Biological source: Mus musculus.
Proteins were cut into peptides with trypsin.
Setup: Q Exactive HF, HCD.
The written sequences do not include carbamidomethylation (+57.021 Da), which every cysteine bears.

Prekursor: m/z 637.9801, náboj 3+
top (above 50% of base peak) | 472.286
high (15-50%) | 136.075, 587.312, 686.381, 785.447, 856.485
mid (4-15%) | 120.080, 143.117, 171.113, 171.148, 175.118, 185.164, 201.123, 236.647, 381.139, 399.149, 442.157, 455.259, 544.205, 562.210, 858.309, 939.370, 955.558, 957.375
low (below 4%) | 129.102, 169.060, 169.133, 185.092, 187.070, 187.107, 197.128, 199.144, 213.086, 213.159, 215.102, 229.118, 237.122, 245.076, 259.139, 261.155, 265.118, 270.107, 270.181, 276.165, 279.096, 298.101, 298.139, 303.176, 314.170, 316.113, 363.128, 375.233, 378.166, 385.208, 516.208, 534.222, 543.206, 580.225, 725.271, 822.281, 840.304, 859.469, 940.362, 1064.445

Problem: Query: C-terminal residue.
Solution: R, that is, arginine.

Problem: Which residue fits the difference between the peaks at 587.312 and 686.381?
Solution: The gap equals 99.069 and corresponds to valine (V), which has a residue mass of 99.068.

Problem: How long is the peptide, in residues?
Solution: The peptide has 17 residues.

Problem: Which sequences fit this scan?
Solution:
1) EGETYYDVVAVVDPVTR, probability 99%

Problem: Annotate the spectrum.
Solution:
ion	m/z
y4+	472.286
y8+	856.485
y6+	686.381
y5+	587.312
y7+	785.447
imm. Y	136.075
internal VA-CO	143.117
y1+	175.118
b5-H2O+	562.210
b4-H2O+	399.149
b7+	858.309
internal VA	171.113
internal VV-CO	171.148
y4-NH3+	455.259
y4++	236.647
b8+	957.375
y9+	955.558
b8-H2O+	939.370
internal YYD	442.157
internal VT	201.123
internal YD	279.096
b7-H2O+	840.304
b3+	316.113
internal DV	215.102
b3-H2O+	298.101
internal TY-CO	237.122
y2-NH3+	259.139
b2-H2O+	169.060
internal DP	213.086
internal DVV	314.170
internal TYYD	543.206
internal DV-CO	187.107
internal VV	199.144
internal PV-CO	169.133
internal TY	265.118
y2+	276.165
y3+	375.233
internal DP-CO	185.092
b6-H2O+	725.271
internal YDV	378.166
b5+	580.225
internal PV	197.128
internal VVA	270.181
internal DVVA	385.208
b2+	187.070

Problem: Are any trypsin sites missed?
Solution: None present.